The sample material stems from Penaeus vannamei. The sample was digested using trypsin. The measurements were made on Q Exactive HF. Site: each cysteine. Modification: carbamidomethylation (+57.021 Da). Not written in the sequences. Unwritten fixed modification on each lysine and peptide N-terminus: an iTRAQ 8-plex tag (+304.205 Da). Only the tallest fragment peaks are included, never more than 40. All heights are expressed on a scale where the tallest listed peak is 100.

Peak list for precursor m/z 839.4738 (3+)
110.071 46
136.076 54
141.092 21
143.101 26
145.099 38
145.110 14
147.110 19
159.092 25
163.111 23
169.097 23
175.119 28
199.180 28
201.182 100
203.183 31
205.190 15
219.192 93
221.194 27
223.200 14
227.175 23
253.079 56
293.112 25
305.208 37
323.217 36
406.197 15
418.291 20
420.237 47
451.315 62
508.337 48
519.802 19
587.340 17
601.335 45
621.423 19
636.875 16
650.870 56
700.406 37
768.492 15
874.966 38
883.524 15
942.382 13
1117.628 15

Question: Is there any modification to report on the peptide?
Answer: Nope.

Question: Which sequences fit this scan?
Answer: DGKEYVVSFDFLGK
Reliability: 99%

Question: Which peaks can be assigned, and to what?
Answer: y1 = 451.32; y2 = 508.34; y3 = 621.42; y4 = 768.49; y5 = 883.52; y7 = 1117.63; b1 = 420.24; b4++ = 519.80; b5++ = 601.34; b6++ = 650.87; b7++ = 700.41; b10++ = 874.97; imm Y = 136.08

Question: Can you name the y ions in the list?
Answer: y1, y2, y3, y4, y5 and y7.

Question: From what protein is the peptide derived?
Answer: DNA topoisomerase I (C7M84_013307, A0A3R7LZ58), residues 456 to 469.